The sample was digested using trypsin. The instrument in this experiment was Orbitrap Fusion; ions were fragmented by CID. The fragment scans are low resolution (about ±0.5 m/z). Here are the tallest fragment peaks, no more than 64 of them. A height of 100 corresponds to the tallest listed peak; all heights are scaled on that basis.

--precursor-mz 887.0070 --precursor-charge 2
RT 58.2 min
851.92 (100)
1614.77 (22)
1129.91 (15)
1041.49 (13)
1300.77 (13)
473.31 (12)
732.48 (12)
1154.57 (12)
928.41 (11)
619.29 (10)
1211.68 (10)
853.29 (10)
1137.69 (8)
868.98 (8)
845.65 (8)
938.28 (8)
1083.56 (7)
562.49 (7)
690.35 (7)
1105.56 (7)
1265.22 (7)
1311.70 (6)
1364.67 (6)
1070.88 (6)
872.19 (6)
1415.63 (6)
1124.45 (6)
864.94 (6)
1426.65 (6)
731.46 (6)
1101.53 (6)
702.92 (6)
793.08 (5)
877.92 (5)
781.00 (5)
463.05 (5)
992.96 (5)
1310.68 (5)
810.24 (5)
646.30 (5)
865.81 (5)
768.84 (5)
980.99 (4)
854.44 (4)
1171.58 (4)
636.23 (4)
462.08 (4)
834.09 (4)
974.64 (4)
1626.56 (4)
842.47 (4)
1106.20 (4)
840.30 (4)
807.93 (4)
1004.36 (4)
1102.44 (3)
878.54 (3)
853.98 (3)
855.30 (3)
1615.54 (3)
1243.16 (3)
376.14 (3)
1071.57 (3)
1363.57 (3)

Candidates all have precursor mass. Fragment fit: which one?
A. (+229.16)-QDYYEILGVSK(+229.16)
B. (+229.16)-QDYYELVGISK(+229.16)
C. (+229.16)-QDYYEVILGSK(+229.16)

A. Ion types: b and y; matched: 17 for A, 13 for B and 11 for C.

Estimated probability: 99%
Fragment assignments:
* 1041.49 = b6
* 1300.77 = y9
* 473.31 = b2
* 732.48 = y5
* 1154.57 = b7
* 928.41 = b5
* 619.29 = b3-NH3
* 1211.68 = b8
* 1137.69 = y8
* 845.65 = y6
* 562.49 = y3
* 1310.68 = b9
* 636.23 = b3
* 974.64 = y7